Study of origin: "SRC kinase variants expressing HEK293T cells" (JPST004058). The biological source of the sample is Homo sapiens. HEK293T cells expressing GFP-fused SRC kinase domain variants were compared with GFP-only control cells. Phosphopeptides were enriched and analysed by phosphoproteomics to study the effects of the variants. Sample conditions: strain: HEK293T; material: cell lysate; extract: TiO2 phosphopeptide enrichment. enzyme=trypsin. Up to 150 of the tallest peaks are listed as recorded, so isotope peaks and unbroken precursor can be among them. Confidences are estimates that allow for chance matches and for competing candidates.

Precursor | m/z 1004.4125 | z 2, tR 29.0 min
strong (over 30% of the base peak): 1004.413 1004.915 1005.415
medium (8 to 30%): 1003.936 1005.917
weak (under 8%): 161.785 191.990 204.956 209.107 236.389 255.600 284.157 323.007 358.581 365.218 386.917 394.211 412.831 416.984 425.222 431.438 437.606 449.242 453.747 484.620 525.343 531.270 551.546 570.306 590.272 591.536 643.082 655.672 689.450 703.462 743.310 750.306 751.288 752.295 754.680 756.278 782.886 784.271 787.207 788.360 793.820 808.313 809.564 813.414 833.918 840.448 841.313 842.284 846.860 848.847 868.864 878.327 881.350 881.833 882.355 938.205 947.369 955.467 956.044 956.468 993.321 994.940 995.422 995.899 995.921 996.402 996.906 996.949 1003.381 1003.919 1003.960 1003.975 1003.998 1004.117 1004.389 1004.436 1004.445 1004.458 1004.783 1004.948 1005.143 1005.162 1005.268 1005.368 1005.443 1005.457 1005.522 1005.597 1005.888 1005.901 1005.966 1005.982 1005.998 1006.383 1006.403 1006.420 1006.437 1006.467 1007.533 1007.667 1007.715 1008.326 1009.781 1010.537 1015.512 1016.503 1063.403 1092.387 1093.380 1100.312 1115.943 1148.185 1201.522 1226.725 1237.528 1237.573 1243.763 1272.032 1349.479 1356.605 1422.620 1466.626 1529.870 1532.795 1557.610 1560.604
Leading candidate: FVFHQEQVY(+79.97)C(+57.02)PDC(+57.02)AK
Confidence: 99%
Mods: phosphorylation on Y9, carbamidomethylation on C10 and carbamidomethylation on C13
Chemical formula: C86H123N22O28PS2
Theoretical neutral mass: 2006.8056 Da
Explained intensity: 28%
Cleavages seen: 9 of 14
Order not fixed by the main ion series: F1-V2, P11-K15
Marked peaks:
b3: 394.21
b4: 531.27
y5: 590.27
y6: 750.31
b6: 788.36
y13^2: 881.35
y7: 993.32
precursor-H2O^2: 995.42
precursor-NH3^2: 995.90
precursor-H2O^2 13C: 995.92
precursor-NH3^2 13C: 996.40
precursor-NH3^2 13C2: 996.91
precursor^2: 1004.41
b8: 1015.51
y8: 1092.39
y10: 1349.48